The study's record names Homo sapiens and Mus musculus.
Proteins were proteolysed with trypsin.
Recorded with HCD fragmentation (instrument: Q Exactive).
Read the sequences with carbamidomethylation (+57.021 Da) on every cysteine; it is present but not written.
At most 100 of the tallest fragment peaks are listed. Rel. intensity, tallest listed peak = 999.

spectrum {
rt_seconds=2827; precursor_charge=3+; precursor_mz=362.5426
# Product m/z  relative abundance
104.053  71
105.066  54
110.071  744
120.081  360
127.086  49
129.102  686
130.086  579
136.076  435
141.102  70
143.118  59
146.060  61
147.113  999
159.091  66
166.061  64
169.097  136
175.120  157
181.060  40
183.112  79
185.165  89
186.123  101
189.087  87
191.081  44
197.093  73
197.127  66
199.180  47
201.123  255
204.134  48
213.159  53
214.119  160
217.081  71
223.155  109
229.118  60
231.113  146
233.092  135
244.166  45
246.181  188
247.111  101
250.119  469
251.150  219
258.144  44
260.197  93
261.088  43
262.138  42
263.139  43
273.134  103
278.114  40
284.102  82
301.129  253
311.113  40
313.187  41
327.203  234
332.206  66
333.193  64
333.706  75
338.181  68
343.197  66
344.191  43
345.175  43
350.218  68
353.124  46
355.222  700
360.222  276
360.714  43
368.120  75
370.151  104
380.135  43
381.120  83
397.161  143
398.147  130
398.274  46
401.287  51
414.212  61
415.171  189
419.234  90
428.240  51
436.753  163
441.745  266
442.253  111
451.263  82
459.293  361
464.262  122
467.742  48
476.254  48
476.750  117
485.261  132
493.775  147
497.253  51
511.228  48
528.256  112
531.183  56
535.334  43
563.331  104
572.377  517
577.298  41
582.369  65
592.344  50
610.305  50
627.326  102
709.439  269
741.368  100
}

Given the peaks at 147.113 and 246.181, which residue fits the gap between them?
Gap: 99.068 | Match: valine (V) | Residue mass: 99.068

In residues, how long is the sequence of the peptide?
Number of residues: 9.

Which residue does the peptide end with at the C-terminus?
Lysine, symbol K.

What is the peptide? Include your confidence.
VNYHLVNVK
P(correct): 99%

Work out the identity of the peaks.
110.07 = imm H; 129.10 = y1-H2O; 130.09 = y1-NH3; 136.08 = imm Y; 147.11 = y1; 185.17 = internal LV-CO; 186.12 = a2; 197.09 = b2-NH3; 213.16 = internal LV; 214.12 = b2; 223.16 = internal HL-CO; 246.18 = y2; 250.12 = internal NY-CO; 251.15 = internal HL; 273.13 = internal YH-CO; 278.11 = internal NY; 301.13 = internal YH; 313.19 = internal VNV; 327.20 = internal LVN; 343.20 = y3-NH3; 350.22 = internal HLV; 355.22 = y6++; 360.22 = y3; 414.21 = internal YHL; 415.17 = internal NYH; 428.24 = y7-NH3++; 436.75 = y7++; 459.29 = y4; 464.26 = internal HLVN; 485.26 = y8-NH3++; 493.78 = y8++; 528.26 = internal NYHL; 572.38 = y5; 610.31 = b5-NH3; 627.33 = b5; 709.44 = y6

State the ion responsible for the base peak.
m/z 147.113: y1, the last residue (K), charge 1+.

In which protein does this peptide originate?
Methylenetetrahydrofolate reductase (NADPH) (MTHFR, P42898, Homo sapiens), residues 536 to 544.